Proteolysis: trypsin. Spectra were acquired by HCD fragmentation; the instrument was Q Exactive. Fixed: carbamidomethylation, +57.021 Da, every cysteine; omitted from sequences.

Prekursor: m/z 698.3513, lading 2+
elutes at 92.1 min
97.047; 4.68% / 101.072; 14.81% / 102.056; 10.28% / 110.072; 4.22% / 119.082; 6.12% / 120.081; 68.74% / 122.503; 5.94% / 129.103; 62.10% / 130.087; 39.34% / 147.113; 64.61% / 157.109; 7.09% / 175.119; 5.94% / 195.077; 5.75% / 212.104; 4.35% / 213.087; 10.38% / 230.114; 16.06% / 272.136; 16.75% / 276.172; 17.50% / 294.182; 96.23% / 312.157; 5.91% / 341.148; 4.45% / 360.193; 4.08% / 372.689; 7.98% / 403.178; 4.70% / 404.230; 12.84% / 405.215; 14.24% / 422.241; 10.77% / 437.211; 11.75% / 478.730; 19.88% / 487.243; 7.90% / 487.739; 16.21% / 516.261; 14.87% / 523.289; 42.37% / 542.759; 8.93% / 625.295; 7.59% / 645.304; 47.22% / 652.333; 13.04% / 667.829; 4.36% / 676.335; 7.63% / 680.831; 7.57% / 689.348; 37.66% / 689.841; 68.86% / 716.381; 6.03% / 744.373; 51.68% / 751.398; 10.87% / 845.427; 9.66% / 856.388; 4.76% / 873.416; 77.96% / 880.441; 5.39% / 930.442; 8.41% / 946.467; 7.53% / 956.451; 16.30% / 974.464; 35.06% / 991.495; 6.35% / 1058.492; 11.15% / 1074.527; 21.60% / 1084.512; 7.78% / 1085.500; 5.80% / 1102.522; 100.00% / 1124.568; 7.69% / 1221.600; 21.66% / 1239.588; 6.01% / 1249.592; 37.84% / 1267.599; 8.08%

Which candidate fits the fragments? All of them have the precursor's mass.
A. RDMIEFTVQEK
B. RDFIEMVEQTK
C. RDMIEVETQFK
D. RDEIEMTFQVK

Candidate C. Counting the matched b and y ions gives 11 for A, 6 for B, 22 for C and 6 for D.

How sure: 0.99
Peak annotations: 147.113 [y(1)], 294.182 [y(2)], 422.241 [y(3)], 523.289 [y(4)], 652.333 [y(5)], 751.398 [y(6)], 880.441 [y(7)], 1124.568 [y(9)], 1239.588 [y(10)], 272.136 [b(2)], 403.178 [b(3)], 516.261 [b(4)], 645.304 [b(5)], 744.373 [b(6)], 372.689 [b(6)(2+)], 873.416 [b(7)], 437.211 [b(7)(2+)], 974.464 [b(8)], 487.739 [b(8)(2+)], 1102.522 [b(9)], 1249.592 [b(10)], 625.295 [b(10)(2+)], 129.103 [y(1)-H2O], 130.087 [y(1)-NH3], 276.172 [y(2)-H2O], 404.230 [y(3)-H2O], 405.215 [y(3)-NH3], 856.388 [b(7)-NH3], 956.451 [b(8)-H2O], 478.730 [b(8)-H2O(2+)], 1084.512 [b(9)-H2O], 1085.500 [b(9)-NH3], 542.759 [b(9)-H2O(2+)], 716.381 [a(6)], 946.467 [a(8)], 1074.527 [a(9)], 1221.600 [a(10)], 689.348 [parent-H2O(2+)], 689.841 [parent-NH3(2+)], 212.104 [int. TQ-H2O], 230.114 [int. TQ], 101.072 [imm Q], 102.056 [imm E], 120.081 [imm F]